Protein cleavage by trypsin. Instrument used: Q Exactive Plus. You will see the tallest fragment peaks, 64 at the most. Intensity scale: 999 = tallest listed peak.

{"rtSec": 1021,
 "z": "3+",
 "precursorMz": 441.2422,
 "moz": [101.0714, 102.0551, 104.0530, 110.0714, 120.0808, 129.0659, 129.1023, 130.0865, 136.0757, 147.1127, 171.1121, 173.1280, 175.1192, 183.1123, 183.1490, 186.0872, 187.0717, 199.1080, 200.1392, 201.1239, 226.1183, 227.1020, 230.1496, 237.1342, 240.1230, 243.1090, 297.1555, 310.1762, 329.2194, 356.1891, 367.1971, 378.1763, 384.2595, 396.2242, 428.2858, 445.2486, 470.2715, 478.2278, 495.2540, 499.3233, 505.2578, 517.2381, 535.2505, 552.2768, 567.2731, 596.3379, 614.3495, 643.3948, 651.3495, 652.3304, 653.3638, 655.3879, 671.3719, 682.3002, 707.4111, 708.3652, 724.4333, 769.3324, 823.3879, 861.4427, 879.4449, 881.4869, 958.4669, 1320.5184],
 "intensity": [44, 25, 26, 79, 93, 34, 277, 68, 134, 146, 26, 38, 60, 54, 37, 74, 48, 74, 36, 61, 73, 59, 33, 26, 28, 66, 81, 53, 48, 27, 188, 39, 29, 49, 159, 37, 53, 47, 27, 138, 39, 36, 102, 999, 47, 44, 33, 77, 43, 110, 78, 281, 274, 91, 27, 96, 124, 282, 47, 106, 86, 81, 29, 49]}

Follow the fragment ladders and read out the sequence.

The precursor's neutral mass is 1320.705 Da, given m/z 441.2422 and charge 3+.

y series, C-terminal residue first, counted from water plus a proton (19.018):
y1 147.1127: +128.0949 = K
y2 310.1762: +163.0635 = Y
y3 367.1971: +57.0209 = G
y4 495.2540: +128.0569 = Q
y5 552.2768: +57.0228 = G
y6 651.3495: +99.0727 = V
y7 708.3652: +57.0157 = G
y8 823.3879: +115.0227 = D
Last y -> MH+ (whole peptide): 498.32 = residues left unassigned

b-ion series, N-terminus onward, starting at 1.007 (a proton):
b2 230.1496: +229.1423 = a gap that could be K + T
b3 329.2194: +99.0698 = V
b4 428.2858: +99.0664 = V
b5 499.3233: +71.0375 = A
b6 614.3495: +115.0262 = D
b7 671.3719: +57.0224 = G

These steps get as far as <229.1423>VVADGVGQGYK, leaving the gaps open.

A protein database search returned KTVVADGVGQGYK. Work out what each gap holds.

The gap of 229.1423 is KT, calculated 229.143.
Its calculated mass is 1320.704 Da, and the precursor gives 1320.705.

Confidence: 0.99
What each peak is: 101.0714 is immonium Q; 129.1023 is y1-18; 130.0865 is y1-17; 136.0757 is immonium Y; 147.1127 is y1; 171.1121 is int. VA; 173.1280 is int. TV-28; 183.1123 is int. TV-18; 186.0872 is int. GQ; 187.0717 is int. AD; 201.1239 is int. TV; 230.1496 is b2; 243.1090 is int. GQG; 310.1762 is y2; 329.2194 is b3; 367.1971 is y3; 428.2858 is b4; 478.2278 is y4-17; 495.2540 is y4; 499.3233 is b5; 535.2505 is y5-17; 552.2768 is y5; 596.3379 is b6-18; 614.3495 is b6; 651.3495 is y6; 653.3638 is b7-18; 671.3719 is b7; 708.3652 is y7; 823.3879 is y8